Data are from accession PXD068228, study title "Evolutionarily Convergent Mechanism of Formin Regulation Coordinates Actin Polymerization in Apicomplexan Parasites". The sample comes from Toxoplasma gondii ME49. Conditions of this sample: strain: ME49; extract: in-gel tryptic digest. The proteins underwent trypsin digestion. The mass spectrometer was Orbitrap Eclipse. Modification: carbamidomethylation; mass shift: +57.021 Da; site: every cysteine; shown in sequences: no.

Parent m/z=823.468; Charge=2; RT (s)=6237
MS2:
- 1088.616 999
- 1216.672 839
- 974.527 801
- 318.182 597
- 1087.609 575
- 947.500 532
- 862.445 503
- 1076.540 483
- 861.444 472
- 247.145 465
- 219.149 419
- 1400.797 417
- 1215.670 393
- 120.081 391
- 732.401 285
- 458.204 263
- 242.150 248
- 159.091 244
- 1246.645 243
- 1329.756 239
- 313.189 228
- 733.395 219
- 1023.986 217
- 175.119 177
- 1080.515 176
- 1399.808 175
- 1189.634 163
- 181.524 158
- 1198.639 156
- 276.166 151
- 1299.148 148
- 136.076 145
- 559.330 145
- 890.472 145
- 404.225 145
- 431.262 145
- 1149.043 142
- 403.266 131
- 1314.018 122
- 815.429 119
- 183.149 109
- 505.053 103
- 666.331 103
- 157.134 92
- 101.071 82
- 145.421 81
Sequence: FVALQILENTIQTR, probability 99%
Formula: C74H124N20O22
Monoisotopic mass: 1644.9199 Da
Bonds covered: 10 of 13
Source protein: Exportin 1, putative (TGME49_249530, S8G0P0)
Residues: 74-87
Taxon: Toxoplasma gondii
Observed mass: 1644.921 Da
Order not fixed by the main ion series: F1-V2, N9-I11
Fragment matches:
mz,ion
175.119,y1
276.166,y2
404.225,y3
732.401,y6
861.444,y7
974.527,y8
1087.609,y9
1215.670,y10
1399.808,y12
247.145,b2
318.182,b3
431.262,b4
559.330,b5
1198.639,y10-NH3
219.149,a2
242.150,internal-LQ
313.189,internal-ALQ
101.071,immonium Q
120.081,immonium F
862.445,y7 isotope